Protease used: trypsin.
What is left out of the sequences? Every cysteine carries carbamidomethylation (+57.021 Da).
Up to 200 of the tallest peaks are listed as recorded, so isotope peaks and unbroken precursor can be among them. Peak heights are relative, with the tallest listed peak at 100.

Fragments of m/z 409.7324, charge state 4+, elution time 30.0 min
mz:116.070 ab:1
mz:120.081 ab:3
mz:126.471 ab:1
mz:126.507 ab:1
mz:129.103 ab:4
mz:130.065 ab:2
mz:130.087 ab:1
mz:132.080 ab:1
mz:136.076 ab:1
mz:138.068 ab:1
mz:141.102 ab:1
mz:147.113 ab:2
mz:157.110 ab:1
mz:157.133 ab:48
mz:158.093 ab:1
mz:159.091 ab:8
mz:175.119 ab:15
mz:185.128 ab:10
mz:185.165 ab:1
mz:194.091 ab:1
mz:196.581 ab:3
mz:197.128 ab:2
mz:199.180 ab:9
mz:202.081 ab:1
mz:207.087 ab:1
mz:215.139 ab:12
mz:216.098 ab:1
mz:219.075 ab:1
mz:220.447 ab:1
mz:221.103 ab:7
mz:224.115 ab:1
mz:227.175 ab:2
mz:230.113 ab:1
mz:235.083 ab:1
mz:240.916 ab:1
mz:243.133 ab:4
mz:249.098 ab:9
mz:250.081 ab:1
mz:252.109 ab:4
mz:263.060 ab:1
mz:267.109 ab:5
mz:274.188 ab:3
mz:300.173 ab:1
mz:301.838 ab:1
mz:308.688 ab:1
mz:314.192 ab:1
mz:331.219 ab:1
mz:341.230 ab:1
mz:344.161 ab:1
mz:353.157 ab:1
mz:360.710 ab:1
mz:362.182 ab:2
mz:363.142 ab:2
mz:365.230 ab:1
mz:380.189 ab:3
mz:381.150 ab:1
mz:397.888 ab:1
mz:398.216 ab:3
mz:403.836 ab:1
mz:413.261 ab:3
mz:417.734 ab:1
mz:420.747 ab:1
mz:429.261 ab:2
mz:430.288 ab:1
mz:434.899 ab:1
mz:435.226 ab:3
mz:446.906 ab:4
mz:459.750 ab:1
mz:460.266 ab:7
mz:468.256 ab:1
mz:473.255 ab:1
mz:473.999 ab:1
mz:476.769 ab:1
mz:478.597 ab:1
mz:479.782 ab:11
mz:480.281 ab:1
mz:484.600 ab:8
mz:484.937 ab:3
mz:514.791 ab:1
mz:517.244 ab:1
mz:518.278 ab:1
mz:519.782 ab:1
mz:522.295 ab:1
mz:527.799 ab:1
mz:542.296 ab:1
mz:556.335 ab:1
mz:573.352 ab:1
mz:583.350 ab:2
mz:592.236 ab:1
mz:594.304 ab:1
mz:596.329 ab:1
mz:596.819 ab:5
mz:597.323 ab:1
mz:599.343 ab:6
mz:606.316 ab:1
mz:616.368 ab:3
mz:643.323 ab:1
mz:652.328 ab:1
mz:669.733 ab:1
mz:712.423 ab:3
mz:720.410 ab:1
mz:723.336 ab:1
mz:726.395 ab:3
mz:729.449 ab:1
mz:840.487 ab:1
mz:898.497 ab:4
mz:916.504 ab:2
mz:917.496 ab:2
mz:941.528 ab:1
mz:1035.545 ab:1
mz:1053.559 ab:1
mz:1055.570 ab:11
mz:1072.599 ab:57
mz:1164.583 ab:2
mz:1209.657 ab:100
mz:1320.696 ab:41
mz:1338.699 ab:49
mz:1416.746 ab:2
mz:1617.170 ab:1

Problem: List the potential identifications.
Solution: ALIEHNTQIWVRR
Posterior probability: 0.99

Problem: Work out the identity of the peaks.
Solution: 175.119 y1 +R | 331.219 y2 +R | 430.288 y3 +V | 616.368 y4 +W | 308.688 y4++ | 729.449 y5 +I | 365.230 y5++ | 429.261 y6++ +Q | 479.782 y7++ +T | 1072.599 y8 +N | 1209.657 y9 +H | 1338.699 y10 +E | 446.906 y10+++ | 726.395 y11++ +I | 484.600 y11+++ | 522.295 y12+++ +L | 185.128 b2 +AL | 157.110 y1-H2O | 158.093 y1-NH3 | 314.192 y2-NH3 | 413.261 y3-NH3 | 599.343 y4-NH3 | 300.173 y4-NH3++ | 712.423 y5-NH3 | 840.487 y6-NH3 | 420.747 y6-NH3++ | 941.528 y7-NH3 | 1055.570 y8-NH3 | 527.799 y8-H2O++ | 596.329 y9-H2O++ | 596.819 y9-NH3++ | 1320.696 y10-H2O | 157.133 a2 | 199.180 internal LI-CO | 215.139 internal IE-CO | 216.098 internal NT | 224.115 internal HN-CO | 227.175 internal LI | 230.113 internal TQ | 243.133 internal IE | 249.098 internal EH-H2O | 252.109 internal HN | 267.109 internal EH | 353.157 internal HNT | 363.142 internal EHN-H2O | 381.150 internal EHN | 159.091 imm(W) | 480.281 y7++ isotope | 484.937 y11+++ isotope | 597.323 y9-NH3++ isotope

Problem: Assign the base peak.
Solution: The peak at m/z 1209.657 is the ion y9, which here means the last 9 residues (HNTQIWVRR), charge 1+.

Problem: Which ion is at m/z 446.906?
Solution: m/z 446.906, ion y10+++, the last 10 residues (EHNTQIWVRR), charge 3+.

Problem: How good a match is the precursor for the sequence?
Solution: Error 0.0 ppm vs. calculated m/z 409.7324.

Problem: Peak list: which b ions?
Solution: b2.